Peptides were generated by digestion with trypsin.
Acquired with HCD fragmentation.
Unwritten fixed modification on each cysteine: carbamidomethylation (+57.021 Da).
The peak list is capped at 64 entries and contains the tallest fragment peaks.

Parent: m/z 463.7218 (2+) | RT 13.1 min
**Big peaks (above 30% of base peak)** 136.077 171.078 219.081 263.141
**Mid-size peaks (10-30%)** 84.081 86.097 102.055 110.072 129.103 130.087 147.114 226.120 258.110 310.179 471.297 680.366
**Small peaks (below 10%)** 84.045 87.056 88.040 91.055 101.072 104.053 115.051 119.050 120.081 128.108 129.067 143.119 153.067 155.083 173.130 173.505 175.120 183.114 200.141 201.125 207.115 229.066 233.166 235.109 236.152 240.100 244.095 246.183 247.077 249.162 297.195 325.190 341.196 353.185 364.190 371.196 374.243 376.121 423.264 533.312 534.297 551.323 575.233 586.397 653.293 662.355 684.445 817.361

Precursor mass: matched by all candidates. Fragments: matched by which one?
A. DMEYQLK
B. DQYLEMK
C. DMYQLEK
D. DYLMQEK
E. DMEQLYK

E
Looking at matched b and y ions, we get 5 for A, 2 for B, 3 for C, 1 for D and 7 for E.

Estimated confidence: very strong
Annotated peaks: Imm-E-H2O = 84.045; Imm-K-NH3 = 84.081; Imm-L/I = 86.097; a1 = 88.040; Imm-Q = 101.072; Imm-E = 102.055; Imm-M = 104.053; y1-H2O = 129.103; y1-NH3 = 130.087; Imm-Y = 136.077; y1 = 147.114; a2 = 219.081; b2-H2O = 229.066; b2 = 247.077; y2 = 310.179; EQL-H2O internal = 353.185; EQL internal = 371.196; b3 = 376.121; y3 = 423.264; y4-H2O = 533.312; y4-NH3 = 534.297; y4 = 551.323; y5-H2O = 662.355; y5 = 680.366